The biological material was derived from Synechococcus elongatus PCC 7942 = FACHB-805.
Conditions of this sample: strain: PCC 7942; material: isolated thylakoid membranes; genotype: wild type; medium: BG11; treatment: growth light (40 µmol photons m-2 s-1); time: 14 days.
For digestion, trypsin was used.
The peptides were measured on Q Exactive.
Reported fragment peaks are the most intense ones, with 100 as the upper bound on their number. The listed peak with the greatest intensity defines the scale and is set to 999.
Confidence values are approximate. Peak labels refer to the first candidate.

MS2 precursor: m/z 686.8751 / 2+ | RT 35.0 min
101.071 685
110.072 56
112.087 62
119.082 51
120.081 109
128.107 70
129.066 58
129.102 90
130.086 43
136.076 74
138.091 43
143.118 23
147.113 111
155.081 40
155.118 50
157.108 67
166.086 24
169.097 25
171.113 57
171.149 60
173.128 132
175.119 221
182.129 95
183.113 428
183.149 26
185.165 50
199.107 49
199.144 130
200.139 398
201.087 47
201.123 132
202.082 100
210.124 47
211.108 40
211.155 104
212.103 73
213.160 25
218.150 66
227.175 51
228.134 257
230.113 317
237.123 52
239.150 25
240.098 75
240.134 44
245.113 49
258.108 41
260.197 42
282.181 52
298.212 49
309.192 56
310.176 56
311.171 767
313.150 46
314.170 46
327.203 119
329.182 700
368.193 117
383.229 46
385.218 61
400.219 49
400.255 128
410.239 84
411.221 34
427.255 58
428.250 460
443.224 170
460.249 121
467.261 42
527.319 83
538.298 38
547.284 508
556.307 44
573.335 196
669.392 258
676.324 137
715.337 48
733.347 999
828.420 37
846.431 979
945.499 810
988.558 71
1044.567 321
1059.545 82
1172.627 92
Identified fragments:
y1	175.12
y4	460.25
y5	547.28
y6	676.32
y7	733.35
y8	846.43
y9	945.50
y10	1044.57
y11	1172.63
b2	201.12
b3	329.18
b4	428.25
b5	527.32
y1-H2O	157.11
y4-NH3	443.22
y7-H2O	715.34
y8-H2O	828.42
b2-H2O	183.11
b3-H2O	311.17
b4-H2O	410.24
b4-NH3	411.22
a2	173.13
a4	400.26
internal IG-CO	143.12
internal IG	171.11
internal VV-CO	171.15
internal VI-CO	185.17
internal PT	199.11
internal VV	199.14
internal QV-CO	200.14
internal TQ-H2O	212.10
internal VI	213.16
internal QV	228.13
internal TQ	230.11
internal QVV	327.20
imm(Q)	101.07
imm(R-NH3)	112.09
Proposed sequence: VTQVVIGESPTSR
Match confidence: 99%
Molecular formula: C58H101N17O21 | Calculated monoisotopic mass: 1371.7358 Da | Explained intensity: 76% | Bond coverage: 9 of 12 | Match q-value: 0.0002 | Residues whose order the peaks leave open: V1-T2, P10-S12